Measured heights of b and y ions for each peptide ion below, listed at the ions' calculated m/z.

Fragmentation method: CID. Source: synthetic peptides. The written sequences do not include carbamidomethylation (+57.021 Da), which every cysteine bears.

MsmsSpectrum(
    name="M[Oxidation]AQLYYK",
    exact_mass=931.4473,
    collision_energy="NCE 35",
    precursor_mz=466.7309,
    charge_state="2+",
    MZ=np.array([147.113,219.080,310.176,347.138,357.695,393.213,460.222,473.239,586.324,623.286,714.382,785.419,786.349]),
    I=np.array([0.18,0.24,0.78,0.36,0.06,0.14,0.22,0.35,0.72,0.32,1.00,0.32,0.46]),
    ann=["y1","b2","y2","b3","y5²⁺","y6²⁺","b4","y3","y4","b5","y5","y6","b6"]
)

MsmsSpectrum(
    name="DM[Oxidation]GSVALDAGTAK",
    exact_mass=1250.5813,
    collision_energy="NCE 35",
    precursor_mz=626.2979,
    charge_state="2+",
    MZ=np.array([218.150,263.070,319.198,320.091,338.187,376.219,407.123,423.240,447.256,495.267,506.192,562.283,568.784,577.229,675.367,690.313,746.404,805.340,845.473,876.377,932.505,933.398,989.526,1034.446,1105.483,1136.562]),
    I=np.array([0.02,0.13,0.03,0.07,0.01,0.08,0.14,0.01,0.14,0.03,0.15,0.35,0.06,0.20,0.45,0.14,1.00,0.07,0.41,0.05,0.09,0.06,0.60,0.02,0.02,0.01]),
    ann=["y2","b2","y3","b3","y7²⁺","y4","b4","y9²⁺","y5","y11²⁺","b5","y6","y12²⁺","b6","y7","b7","y8","b8","y9","b9","y10","b10","y11","b11","b12","y12"]
)

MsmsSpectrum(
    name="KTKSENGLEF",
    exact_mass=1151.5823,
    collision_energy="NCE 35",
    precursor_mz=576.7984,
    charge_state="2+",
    MZ=np.array([166.086,230.150,295.129,358.245,373.196,408.213,445.277,462.227,465.234,494.259,512.751,579.277,688.362,708.320,745.384,795.352,858.468,923.447,987.511,1024.495]),
    I=np.array([0.05,0.09,0.14,0.11,0.05,0.03,0.09,0.09,0.04,1.00,0.05,0.01,0.11,0.04,0.11,0.08,0.89,0.12,0.20,0.37]),
    ann=["y1","b2","y2","b3","b7²⁺","y3","b4","y8²⁺","y4","b9²⁺","y9²⁺","y5","b6","y6","b7","y7","b8","y8","b9","y9"]
)

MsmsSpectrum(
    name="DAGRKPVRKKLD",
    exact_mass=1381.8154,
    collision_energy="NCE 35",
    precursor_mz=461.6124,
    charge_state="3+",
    MZ=np.array([134.045,187.071,188.116,244.093,247.129,252.163,313.174,330.214,362.709,375.224,379.748,400.194,428.274,440.759,492.322,503.319,504.807,528.289,568.854,598.883,625.342,625.396,634.401,659.420,724.410,758.488,855.541,880.511,983.636,1008.606]),
    I=np.array([0.06,0.10,0.01,0.25,0.23,0.03,0.02,0.04,0.07,0.16,0.38,0.39,0.29,0.49,0.18,0.18,0.49,0.12,1.00,0.52,0.70,0.70,0.18,0.06,0.02,0.04,0.04,0.02,0.01,0.01]),
    ann=["y1","b2","y3²⁺","b3","y2","y4²⁺","b6²⁺","y5²⁺","b7²⁺","y3","y6²⁺","b4","y7²⁺","b8²⁺","y8²⁺","y4","b9²⁺","b5","b10²⁺","y10²⁺","b6","b11²⁺","y11²⁺","y5","b7","y6","y7","b8","y8","b9"]
)